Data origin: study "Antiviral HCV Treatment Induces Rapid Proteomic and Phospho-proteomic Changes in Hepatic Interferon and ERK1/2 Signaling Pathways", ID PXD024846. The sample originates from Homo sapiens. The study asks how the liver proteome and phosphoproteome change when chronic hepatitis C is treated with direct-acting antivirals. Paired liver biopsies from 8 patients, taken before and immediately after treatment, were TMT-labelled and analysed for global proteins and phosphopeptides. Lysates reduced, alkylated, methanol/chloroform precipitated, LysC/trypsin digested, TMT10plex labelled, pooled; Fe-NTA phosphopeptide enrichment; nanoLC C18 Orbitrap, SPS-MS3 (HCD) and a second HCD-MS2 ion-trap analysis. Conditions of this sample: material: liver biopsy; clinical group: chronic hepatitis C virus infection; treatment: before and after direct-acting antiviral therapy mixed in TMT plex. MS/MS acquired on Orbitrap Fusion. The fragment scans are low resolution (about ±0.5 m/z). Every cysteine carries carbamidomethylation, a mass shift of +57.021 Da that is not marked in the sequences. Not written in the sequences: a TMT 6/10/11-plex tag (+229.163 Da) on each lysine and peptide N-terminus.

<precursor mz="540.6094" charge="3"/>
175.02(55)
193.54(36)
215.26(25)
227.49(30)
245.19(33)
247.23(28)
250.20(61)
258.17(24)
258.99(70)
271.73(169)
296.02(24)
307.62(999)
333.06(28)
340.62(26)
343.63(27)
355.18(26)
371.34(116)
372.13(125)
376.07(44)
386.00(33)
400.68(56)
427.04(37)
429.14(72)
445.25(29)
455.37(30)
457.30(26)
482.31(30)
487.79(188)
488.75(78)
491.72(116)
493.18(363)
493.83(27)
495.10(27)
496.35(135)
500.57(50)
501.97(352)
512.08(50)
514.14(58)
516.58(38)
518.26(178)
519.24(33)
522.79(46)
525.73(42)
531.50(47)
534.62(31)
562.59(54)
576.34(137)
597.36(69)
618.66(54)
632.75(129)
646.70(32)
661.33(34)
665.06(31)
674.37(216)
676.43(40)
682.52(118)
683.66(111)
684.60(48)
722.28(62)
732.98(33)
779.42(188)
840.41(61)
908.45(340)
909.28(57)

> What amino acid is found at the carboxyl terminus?
R, that is, arginine.

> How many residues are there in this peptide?
11 residues in total.

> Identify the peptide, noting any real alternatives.
RLDEGGFFLT(+79.97)R
Confidence: 0.99

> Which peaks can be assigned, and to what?
  175.02 y1+ +R
  307.62 b3++ +RLD
  372.13 b4++ +E
  576.34 b8++
  632.75 b9++ +L
  258.17 y2-H3PO4+
  371.34 y3-H3PO4+
  518.26 y4-H3PO4+
  779.42 y7-H3PO4+
  908.45 y8-H3PO4+
  597.36 b3-NH3+
  674.37 b10-H3PO4++
  519.24 y4-H3PO4+ iso1
  909.28 y8-H3PO4+ iso1

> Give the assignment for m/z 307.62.
m/z 307.62, ion b3++, the first 3 residues (RLD), charge 2+.

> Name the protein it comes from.
Tyrosine-protein kinase FRK (FRK, P42685), residues 169 to 179.

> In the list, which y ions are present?
y1.

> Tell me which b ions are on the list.
b3, b4, b8 and b9.